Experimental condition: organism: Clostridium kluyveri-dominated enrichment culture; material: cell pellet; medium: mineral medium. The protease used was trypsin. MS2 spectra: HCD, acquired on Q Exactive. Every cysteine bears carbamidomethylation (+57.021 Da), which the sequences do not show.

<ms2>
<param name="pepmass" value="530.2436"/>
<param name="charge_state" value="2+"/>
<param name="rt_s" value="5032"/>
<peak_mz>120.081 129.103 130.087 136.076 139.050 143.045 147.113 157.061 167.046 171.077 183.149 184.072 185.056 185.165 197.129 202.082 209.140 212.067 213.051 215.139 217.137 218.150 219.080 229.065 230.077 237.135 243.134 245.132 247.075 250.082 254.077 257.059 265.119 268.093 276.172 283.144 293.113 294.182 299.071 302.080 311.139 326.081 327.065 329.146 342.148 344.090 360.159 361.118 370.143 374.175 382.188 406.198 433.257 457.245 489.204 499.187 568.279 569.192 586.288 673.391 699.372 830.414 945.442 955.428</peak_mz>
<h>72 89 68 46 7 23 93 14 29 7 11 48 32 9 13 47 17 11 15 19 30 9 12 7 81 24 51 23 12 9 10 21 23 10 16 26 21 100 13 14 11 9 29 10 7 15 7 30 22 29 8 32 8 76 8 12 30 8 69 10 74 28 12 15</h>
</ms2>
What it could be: {"NDMLEYFK": "99%"}
PTMs: none
Molecular formula: C48H70N10O15S
Monoisotopic mass: 1058.4743 Da
Precursor mass error: -1.5 ppm
Bond coverage: 7 of 7
Observed mass: 1058.473 Da
Stretches of unproven order: none
Interpreted peaks: imm F 120.081, y1-18 129.103, y1-17 130.087, imm Y 136.076, y1 147.113, a2 202.082, b2-18 212.067, b2-17 213.051, int. LE-28 215.139, int. ML-28 217.137, int. DM-28 219.080, b2 230.077, int. LE 243.134, int. ML 245.132, int. DM 247.075, int. EY-28 265.119, y2-18 276.172, int. YF-28 283.144, int. EY 293.113, y2 294.182, int. YF 311.139, b3-17 344.090, int. DML 360.159, b3 361.118, int. MLE 374.175, int. LEY 406.198, y3 457.245, int. DMLE 489.204, y4-18 568.279, y4 586.288, y5 699.372, y6 830.414, y7 945.442